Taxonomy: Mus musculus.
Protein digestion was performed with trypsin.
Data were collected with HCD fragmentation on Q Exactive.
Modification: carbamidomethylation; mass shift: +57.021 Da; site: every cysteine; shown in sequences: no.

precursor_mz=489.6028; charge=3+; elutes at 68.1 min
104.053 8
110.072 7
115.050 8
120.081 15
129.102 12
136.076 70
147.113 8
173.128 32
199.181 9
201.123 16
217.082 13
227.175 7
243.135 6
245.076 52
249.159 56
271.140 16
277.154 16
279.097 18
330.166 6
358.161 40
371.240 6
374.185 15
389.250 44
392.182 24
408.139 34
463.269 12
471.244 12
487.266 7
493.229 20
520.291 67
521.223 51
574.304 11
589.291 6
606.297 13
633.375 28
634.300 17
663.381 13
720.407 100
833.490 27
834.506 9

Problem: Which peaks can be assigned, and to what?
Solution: y1 (147.113); y2 (389.250); y3 (520.291); y4 (633.375); y5 (720.407); y6 (833.490); b2 (277.154); b3 (392.182); b4 (521.223); y1-H2O (129.102); y2-H2O (371.240); a2 (249.159); a4 (493.229); internal-IS-CO (173.128); internal-II-CO (199.181); internal-IS (201.123); internal-DE-CO (217.082); internal-II (227.175); internal-EI (243.135); internal-DE (245.076); internal-YD (279.097); internal-DEI (358.161); internal-MK[GG] (374.185); internal-YDE (408.139); internal-DEII (471.244); internal-LMK[GG] (487.266); internal-SLMK[GG] (574.304); immonium M (104.053); immonium Y (136.076)

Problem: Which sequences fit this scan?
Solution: LYDEIISLMK[GG]K, 99%

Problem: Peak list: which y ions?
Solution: y1, y2, y3, y4, y5 and y6.

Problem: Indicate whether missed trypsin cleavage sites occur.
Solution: None present.

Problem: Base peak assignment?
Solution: The ion y5 accounts for m/z 720.407: the last 5 residues (SLMKK), charge 1+.